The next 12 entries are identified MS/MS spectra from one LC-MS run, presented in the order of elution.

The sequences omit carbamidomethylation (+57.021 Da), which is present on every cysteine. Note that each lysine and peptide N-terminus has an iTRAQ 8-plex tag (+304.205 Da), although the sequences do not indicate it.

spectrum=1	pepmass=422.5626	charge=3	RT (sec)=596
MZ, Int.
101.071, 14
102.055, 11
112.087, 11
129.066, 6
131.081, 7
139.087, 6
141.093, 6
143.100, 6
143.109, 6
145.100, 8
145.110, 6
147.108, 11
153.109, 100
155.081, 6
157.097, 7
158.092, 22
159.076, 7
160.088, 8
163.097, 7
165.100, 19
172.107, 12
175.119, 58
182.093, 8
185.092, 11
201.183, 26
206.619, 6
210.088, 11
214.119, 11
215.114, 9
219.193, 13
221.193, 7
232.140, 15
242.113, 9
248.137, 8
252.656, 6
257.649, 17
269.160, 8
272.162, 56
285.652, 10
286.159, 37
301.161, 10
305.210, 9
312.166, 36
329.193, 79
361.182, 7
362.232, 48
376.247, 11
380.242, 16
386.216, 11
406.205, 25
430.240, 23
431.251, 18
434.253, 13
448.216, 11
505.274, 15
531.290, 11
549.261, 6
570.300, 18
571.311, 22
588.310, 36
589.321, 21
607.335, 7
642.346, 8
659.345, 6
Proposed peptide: GSTGAGTTPGR
Certainty: 0.99
Identified fragments: 329.193 y3, 175.119 y1, 362.232 b1, 588.310 y6, 312.166 y3-NH3, 430.240 y4, 158.092 y1-NH3, 589.321 b4-H2O, 165.100 y3^2, 570.300 y6-H2O, 431.251 b2-H2O, 232.140 y2, 101.071 GA-CO internal, 531.290 y5, 112.087 R-NH3 immonium, 285.652 y6-H2O^2, 305.210 intact tag, 215.114 y2-NH3, 131.081 TG-CO internal, 159.076 TG internal, 607.335 b4, 206.619 y4-H2O^2, 155.081 PG internal, 129.066 GA internal, 659.345 y7

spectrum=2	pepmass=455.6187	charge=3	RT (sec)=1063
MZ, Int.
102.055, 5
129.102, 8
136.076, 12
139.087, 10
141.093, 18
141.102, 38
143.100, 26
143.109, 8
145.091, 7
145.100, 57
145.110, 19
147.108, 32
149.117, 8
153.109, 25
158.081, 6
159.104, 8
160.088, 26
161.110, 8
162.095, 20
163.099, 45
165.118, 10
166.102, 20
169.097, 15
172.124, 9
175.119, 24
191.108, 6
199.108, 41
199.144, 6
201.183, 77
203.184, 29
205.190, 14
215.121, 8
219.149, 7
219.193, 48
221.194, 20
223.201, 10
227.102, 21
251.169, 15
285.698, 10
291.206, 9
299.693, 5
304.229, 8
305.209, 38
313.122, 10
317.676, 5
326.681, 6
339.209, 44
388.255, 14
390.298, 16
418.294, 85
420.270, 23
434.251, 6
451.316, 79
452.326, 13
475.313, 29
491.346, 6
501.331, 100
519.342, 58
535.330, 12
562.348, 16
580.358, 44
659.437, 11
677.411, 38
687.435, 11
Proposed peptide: LTPAPEK via the M+1 peak
Certainty: 0.95
Identified fragments: 501.331 b2-H2O, 418.294 b1, 451.316 y1, 519.342 b2, 339.209 y3^2, 580.358 y2, 305.209 intact tag, 677.411 y3, 562.348 y2-H2O, 390.298 a1, 659.437 a4, 687.435 b4, 491.346 a2, 102.055 E immonium

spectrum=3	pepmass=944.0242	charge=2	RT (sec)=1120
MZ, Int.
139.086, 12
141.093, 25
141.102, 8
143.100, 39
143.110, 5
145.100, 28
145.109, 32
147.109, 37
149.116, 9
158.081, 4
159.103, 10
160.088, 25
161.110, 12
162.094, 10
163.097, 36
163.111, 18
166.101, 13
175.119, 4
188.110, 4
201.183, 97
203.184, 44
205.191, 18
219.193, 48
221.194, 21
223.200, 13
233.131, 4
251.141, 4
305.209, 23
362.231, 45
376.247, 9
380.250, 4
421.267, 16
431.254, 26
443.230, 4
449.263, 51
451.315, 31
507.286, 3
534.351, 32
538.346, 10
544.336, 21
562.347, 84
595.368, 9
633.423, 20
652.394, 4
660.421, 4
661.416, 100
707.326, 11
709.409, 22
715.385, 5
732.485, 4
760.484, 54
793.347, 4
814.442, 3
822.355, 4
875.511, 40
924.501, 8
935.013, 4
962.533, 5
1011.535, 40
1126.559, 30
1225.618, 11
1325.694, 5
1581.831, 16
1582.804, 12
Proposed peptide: GSLVVN(+0.98)SSQGGGSK via the M+1 peak
Certainty: 0.90
Identified fragments: 661.416 b4, 562.347 b3, 760.484 b5, 449.263 b2, 362.231 b1, 1011.535 y8, 875.511 b6, 534.351 a3, 451.315 y1, 1126.559 y9, 431.254 b2-H2O, 305.209 intact tag, 709.409 y5, 544.336 b3-H2O, 633.423 a4, 421.267 a2, 1225.618 y10, 538.346 y2, 595.368 y3, 924.501 y7, 962.533 b7, 935.013 precursor-NH3^2, 652.394 y4, 732.485 a5

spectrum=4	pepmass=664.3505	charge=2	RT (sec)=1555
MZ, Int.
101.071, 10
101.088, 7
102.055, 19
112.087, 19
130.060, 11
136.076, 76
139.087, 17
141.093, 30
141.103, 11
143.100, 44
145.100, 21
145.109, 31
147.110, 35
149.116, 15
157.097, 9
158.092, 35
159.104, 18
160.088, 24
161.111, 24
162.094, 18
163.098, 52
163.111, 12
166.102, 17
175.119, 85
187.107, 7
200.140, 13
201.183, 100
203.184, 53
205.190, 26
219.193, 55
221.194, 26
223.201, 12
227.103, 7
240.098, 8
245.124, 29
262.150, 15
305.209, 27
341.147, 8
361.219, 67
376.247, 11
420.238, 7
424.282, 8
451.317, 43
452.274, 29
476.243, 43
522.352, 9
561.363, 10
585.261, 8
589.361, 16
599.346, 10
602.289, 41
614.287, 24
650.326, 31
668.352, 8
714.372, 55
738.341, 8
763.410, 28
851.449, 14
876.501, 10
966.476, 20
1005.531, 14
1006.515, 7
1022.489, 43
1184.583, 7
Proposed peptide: GNLFDDVSR via the M+1 peak
Certainty: 0.99
Identified fragments: 175.119 y1, 361.219 y3, 476.243 y4, 158.092 y1-NH3, 245.124 y2-NH3, 966.476 b6, 112.087 R-NH3 immonium, 589.361 b3, 262.150 y2, 851.449 b5, 561.363 a3, 738.341 y6

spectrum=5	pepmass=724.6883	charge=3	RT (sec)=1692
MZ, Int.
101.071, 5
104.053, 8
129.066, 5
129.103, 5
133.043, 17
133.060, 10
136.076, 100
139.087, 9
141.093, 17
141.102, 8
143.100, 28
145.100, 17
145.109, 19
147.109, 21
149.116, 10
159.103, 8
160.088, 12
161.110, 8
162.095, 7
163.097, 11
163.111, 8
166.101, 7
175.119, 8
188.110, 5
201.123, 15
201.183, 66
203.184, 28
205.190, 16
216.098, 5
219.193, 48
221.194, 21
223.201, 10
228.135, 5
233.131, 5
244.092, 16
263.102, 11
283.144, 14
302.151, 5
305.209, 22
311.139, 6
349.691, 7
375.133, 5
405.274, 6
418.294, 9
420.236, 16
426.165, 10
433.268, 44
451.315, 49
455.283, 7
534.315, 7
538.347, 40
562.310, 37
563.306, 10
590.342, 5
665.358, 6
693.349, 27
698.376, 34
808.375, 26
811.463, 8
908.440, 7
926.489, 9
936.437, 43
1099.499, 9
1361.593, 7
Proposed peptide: QEMN(+0.98)QYFDLCSK
Certainty: 0.98
Identified fragments: 136.076 Y immonium, 451.315 y1, 433.268 b1, 936.437 b5, 538.347 y2, 562.310 b2, 698.376 y3, 693.349 b3, 808.375 b4, 305.209 intact tag, 133.043 C(cam) immonium, 244.092 N(+0.98)Q internal, 283.144 YF-CO internal, 263.102 FD internal, 426.165 YFD internal, 926.489 y5, 1099.499 b6, 811.463 y4, 104.053 M immonium, 1361.593 b8, 349.691 y3^2, 908.440 a5, 534.315 a2, 311.139 YF internal, 665.358 a3, 405.274 a1, 101.071 Q immonium, 375.133 MN(+0.98)Q internal, 216.098 N(+0.98)Q-CO internal

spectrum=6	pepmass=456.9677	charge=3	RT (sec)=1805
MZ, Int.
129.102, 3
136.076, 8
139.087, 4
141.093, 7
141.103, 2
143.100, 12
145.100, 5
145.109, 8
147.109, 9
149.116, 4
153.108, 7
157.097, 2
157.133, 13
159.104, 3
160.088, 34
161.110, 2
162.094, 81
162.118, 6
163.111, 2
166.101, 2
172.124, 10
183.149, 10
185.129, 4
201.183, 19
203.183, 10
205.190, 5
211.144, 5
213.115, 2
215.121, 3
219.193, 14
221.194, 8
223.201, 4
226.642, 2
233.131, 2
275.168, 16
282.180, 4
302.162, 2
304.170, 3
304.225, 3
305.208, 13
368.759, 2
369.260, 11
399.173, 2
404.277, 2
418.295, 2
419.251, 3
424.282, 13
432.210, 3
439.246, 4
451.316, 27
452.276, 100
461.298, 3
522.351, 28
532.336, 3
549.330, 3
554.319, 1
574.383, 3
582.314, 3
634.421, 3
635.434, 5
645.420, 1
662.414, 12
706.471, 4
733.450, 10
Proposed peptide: FPIAIAK via the M+1 peak
Certainty: 0.99
Identified fragments: 452.276 b1, 522.351 y2, 451.316 y1, 305.208 intact tag, 424.282 a1, 662.414 b3, 733.450 b4, 635.434 y3, 706.471 y4, 282.180 PIA internal, 549.330 b2, 634.421 a3

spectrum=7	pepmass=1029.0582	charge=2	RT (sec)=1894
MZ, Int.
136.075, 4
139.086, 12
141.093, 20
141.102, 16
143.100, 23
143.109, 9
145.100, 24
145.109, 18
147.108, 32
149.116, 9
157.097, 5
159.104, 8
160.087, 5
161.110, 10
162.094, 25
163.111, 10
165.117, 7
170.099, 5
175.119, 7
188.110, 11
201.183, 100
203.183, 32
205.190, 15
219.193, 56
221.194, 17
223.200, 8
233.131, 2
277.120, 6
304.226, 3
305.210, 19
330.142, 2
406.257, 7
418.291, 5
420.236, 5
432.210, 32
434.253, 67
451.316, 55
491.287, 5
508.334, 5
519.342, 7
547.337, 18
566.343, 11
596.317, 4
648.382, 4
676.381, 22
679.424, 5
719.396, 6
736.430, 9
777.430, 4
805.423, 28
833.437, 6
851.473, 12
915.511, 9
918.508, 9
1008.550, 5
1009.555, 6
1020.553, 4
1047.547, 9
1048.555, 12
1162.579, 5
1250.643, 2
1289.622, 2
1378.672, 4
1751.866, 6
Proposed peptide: ELEELENSGALDK via the M+2 peak
Certainty: 0.90
Runners-up: ELEELEN(+0.98)SGALDK via the M+1 peak - 0.10
Identified fragments (best match): 434.253 b1, 451.316 y1, 805.423 b4, 676.381 b3, 305.210 intact tag, 547.337 b2, 1048.555 b6 M+1, 566.343 y2, 1047.547 b6, 918.508 b5, 406.257 a1, 519.342 a2, 1009.555 y7 M+1, 1008.550 y7, 679.424 y3, 648.382 a3, 777.430 a4, 330.142 NSGA internal

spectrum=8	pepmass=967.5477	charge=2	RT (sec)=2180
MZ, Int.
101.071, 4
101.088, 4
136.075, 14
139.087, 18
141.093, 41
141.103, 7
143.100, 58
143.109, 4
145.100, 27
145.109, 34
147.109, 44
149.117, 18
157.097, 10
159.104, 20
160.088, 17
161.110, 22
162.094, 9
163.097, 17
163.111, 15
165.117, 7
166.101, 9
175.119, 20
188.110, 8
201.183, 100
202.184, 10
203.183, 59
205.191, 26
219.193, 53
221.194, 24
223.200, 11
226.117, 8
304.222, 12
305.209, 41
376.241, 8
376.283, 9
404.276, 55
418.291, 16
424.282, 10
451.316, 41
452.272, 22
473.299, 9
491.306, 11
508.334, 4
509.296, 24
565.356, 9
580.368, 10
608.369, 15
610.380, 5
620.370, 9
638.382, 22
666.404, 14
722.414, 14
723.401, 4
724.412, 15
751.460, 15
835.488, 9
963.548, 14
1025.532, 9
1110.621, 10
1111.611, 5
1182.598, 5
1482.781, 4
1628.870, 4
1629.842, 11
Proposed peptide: FGVNLQFVSGEK via the M+1 peak
Certainty: 0.99
Identified fragments: 305.209 intact tag, 451.316 y1, 509.296 b2, 452.272 b1, 724.412 y4, 608.369 b3, 722.414 b4, 963.548 b6, 424.282 a1, 1110.621 b7, 580.368 y2, 835.488 b5, 101.071 Q immonium, 1482.781 b11

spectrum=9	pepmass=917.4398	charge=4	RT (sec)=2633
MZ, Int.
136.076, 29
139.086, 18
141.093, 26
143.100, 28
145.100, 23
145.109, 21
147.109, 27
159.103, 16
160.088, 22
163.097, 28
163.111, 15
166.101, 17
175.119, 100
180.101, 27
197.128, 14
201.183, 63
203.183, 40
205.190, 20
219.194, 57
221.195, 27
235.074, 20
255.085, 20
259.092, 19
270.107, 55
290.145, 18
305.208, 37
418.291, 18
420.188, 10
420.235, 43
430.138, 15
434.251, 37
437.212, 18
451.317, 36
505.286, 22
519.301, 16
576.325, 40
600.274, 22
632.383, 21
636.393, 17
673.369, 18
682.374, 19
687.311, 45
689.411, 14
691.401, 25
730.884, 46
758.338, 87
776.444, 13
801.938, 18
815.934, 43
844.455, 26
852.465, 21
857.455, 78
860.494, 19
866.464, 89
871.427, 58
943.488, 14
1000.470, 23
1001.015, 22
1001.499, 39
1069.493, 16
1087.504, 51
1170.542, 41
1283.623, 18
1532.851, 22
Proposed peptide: EAALSIANDRN(+0.98)GITPGDCSALM(+15.99)SEIASYFDR via the M+1 peak
Certainty: 0.85
Identified fragments: 175.119 y1, 866.464 b14^2, 758.338 y6, 857.455 b14-H2O^2, 871.427 y7, 270.107 PGD internal, 1087.504 y9, 730.884 b11^2, 687.311 y5, 815.934 b13^2, 1170.542 y10-CH4SO, 576.325 b3, 434.251 b1, 136.076 Y immonium, 1000.470 y8, 505.286 b2, 600.274 y4, 1001.015 b17^2, 235.074 M(+15.99)S internal, 437.212 y3, 1283.623 y11-CH4SO, 290.145 y2, 673.369 b10^2, 1069.493 y9-H2O, 430.138 PGDC internal, 943.488 b16^2, 689.411 b4, 776.444 b5, 420.188 y3-NH3

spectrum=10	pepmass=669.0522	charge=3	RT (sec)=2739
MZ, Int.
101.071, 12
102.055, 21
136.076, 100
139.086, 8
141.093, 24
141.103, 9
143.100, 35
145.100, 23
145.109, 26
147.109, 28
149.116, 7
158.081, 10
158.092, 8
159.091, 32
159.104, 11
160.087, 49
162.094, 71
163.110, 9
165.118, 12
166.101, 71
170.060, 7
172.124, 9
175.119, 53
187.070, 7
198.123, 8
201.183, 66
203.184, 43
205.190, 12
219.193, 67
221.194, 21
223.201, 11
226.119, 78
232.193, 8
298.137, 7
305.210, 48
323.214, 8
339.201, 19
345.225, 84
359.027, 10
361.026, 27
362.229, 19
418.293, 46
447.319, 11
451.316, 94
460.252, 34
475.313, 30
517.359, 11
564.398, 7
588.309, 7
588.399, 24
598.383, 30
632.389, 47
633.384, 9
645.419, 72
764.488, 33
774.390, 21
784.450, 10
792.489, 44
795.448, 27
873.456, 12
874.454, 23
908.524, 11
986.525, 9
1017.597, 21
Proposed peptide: GILGFPQIVWQN(+0.98)AVR via the M+2 peak
Certainty: 0.90
Identified fragments: 345.225 y3, 645.419 b4, 175.119 y1, 305.210 intact tag, 792.489 b5, 460.252 y4, 159.091 W immonium, 475.313 b2, 588.399 b3, 874.454 y7 M+1, 1017.597 b7, 774.390 y6, 339.201 PQI internal, 362.229 b1, 873.456 y7, 101.071 Q immonium, 447.319 a2, 986.525 y8, 158.092 y1-NH3, 588.309 y5

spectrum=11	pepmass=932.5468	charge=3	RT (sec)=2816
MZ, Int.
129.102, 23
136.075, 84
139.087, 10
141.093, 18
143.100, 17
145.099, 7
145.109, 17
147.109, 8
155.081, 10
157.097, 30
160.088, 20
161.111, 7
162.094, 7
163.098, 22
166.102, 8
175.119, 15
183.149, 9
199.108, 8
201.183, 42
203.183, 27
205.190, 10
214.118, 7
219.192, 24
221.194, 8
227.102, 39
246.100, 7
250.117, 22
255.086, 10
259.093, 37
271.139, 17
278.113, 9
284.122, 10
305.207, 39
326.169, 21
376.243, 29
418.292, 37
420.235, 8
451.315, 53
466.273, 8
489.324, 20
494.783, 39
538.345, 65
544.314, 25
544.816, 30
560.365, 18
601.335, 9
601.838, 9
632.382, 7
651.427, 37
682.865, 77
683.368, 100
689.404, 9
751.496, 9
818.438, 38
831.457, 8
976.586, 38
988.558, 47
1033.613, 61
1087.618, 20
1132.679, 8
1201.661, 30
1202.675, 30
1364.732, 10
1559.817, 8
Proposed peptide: ALAEELGVNYIALVGPEVISK via the M+2 peak
Certainty: 0.99
Identified fragments: 136.075 Y immonium, 538.345 y2, 1033.613 y7, 451.315 y1, 988.558 b7, 305.207 intact tag, 976.586 y6, 818.438 b5, 651.427 y3, 1202.675 b9 M+1, 1201.661 b9, 376.243 b1, 326.169 PEV internal, 1087.618 b8, 489.324 b2, 560.365 b3, 271.139 GVN internal, 284.122 GPE internal, 1364.732 b10, 689.404 b4, 1132.679 y8

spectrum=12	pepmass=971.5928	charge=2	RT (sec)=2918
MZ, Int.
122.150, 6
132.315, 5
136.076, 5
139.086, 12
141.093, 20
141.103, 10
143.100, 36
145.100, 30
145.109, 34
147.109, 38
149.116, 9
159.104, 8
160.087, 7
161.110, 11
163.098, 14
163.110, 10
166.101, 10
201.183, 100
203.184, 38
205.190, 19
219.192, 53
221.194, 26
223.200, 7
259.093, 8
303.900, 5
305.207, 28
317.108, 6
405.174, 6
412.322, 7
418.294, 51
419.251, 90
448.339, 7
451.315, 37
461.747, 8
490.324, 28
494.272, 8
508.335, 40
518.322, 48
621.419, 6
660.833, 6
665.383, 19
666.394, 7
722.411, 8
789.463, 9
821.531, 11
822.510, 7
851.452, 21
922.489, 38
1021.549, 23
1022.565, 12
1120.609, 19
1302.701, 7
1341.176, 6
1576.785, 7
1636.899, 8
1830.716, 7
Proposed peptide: NVFGEAVVSLLGK via the M+1 peak
Certainty: 0.90
Identified fragments: 419.251 b1, 518.322 b2, 508.335 y2, 922.489 b6, 451.315 y1, 490.324 a2, 305.207 intact tag, 1021.549 b7, 851.452 b5, 1120.609 b8, 665.383 b3, 821.531 y5, 722.411 b4, 1302.701 b10-H2O, 621.419 y3, 405.174 FGEA internal

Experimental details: organism=Microcystis aeruginosa. Cells ground in liquid nitrogen, TCA/acetone precipitation, SDT lysis, FASP trypsin digestion, 8-plex iTRAQ labelling, pooled, SCX fractionation into 15 fractions, C18 nanoLC-MS/MS (60 min) on Q Exactive, positive mode, top-10 HCD. Conditions of this sample: strain: FACHB-905; material: cells; medium: BG-11 with varied phosphorus; time: 7 days; mixed conditions: phosphorus 5.4 mg/L (2 replicates), 0.054 mg/L (3 replicates), 0 mg/L (3 replicates); fraction: SCX fraction 6. Protein digestion was performed with trypsin. Instrument: Q Exactive HF (fragmentation by HCD).